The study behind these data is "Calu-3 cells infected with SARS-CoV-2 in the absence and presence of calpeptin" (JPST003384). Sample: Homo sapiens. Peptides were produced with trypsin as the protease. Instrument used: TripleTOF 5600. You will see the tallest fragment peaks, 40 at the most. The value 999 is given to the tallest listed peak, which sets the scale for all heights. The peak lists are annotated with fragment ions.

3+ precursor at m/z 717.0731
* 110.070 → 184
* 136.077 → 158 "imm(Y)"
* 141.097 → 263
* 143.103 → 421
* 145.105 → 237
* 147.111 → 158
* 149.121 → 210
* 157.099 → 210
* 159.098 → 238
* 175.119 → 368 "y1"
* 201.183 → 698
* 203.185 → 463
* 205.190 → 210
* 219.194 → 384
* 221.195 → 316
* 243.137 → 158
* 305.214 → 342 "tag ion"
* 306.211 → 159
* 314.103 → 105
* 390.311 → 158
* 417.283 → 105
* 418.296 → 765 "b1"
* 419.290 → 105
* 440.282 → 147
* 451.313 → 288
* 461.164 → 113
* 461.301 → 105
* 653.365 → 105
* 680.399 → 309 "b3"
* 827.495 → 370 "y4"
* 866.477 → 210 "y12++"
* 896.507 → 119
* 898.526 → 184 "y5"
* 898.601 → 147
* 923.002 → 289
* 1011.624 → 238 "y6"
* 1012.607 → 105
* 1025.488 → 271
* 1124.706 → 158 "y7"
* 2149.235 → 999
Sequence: [iTRAQ8plex]-IFDSEEILAGYK[iTRAQ8plex]R (secure)
Modified residues: an iTRAQ 8-plex tag on the N-terminus and an iTRAQ 8-plex tag on K12 | Elemental formula: C84[13C]14H157N23[15N]2O28 | Intensity explained: 29% | Cleavages seen: 7 of 12 | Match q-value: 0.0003 | Organism: Homo sapiens | Residues the ladder does not order: F2-D3, S4-E6, G10-K12